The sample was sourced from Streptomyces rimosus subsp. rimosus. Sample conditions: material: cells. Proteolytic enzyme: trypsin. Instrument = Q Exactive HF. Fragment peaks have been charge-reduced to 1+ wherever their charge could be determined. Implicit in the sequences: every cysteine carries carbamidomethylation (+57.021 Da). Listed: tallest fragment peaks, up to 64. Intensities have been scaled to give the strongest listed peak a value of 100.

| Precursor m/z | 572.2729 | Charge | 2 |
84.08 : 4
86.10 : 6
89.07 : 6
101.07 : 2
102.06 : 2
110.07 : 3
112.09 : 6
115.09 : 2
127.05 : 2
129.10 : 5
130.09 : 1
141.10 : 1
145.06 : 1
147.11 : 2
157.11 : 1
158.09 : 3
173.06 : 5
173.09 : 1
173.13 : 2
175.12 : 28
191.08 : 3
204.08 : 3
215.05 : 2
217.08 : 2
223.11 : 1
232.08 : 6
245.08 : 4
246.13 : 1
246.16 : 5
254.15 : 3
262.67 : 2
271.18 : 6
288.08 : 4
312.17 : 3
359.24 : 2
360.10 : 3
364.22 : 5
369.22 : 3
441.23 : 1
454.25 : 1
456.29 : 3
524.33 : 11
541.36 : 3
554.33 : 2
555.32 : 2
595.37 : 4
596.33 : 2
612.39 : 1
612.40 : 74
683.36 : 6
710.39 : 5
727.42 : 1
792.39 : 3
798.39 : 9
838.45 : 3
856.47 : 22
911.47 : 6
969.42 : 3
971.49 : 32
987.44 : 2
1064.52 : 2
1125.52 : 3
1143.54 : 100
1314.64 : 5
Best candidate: GDDEDAPLRR
Conf.: 0.99
Modified residues: none
Monoisotopic mass: 1142.5316 Da
Protein match: Uncharacterized protein (SRIMR7_31620, A0ABY3ZAB8)
Organism: Streptomyces rimosus
Neutral mass: 1142.531 Da
Stretches of unproven order: G1-D2, P7-R9
Labelled peaks: parent (1143.54), y5 (612.40), y8 (971.49), y1 (175.12), y7 (856.47), y4-NH3 (524.33), immonium L/I (86.10), immonium R-NH3 (112.09), y6++ (364.22), y6-NH3 (710.39), b2 (173.06), b3 (288.08), y5-NH3 (595.37), int(DE) (245.08), int(DDE) (360.10), y1-NH3 (158.09), y7-H2O (838.45), y4 (541.36), int(DE-CO) (217.08), immonium E (102.06), a2 (145.06), y6 (727.42), y1-H2O (157.11)